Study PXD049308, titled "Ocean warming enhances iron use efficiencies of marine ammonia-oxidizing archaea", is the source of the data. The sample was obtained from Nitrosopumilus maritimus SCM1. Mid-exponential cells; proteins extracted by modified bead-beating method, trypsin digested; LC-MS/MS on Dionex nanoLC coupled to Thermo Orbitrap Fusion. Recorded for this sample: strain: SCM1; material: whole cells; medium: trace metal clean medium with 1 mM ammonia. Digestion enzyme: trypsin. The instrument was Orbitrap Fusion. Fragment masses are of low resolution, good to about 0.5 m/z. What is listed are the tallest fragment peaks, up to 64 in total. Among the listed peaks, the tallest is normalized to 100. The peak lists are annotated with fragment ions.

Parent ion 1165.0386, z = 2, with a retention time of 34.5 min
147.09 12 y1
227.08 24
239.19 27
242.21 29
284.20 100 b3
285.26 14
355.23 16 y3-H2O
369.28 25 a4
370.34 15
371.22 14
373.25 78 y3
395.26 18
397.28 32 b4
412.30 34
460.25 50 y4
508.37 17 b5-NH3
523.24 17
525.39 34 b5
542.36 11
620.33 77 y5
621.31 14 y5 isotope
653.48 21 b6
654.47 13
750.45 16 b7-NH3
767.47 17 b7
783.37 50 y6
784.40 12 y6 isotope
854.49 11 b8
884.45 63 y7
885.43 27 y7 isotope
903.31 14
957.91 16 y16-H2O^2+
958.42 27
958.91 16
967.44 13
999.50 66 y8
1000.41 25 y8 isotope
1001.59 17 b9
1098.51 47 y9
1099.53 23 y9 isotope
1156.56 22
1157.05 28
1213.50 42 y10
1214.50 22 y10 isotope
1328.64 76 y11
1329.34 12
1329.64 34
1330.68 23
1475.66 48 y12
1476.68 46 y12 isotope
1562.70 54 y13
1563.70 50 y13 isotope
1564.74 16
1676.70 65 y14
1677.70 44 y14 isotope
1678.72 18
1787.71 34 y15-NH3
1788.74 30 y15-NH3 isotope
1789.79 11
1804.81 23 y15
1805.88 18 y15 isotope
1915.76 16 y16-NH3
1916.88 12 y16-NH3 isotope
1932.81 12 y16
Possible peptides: {"IGLLQQNSFDDVDTYC[Carbamidomethyl]SPEK": "high, 99%"}
Theoretical neutral mass: 2328.0580 Da | Error: +2.0 ppm | Protein: A-type ATP synthase subunit A (atpA, A9A2R0) | Residues: 500-519 | Measured neutral mass: 2328.063 Da | Stretches of unproven order: I1-L3, P18-E19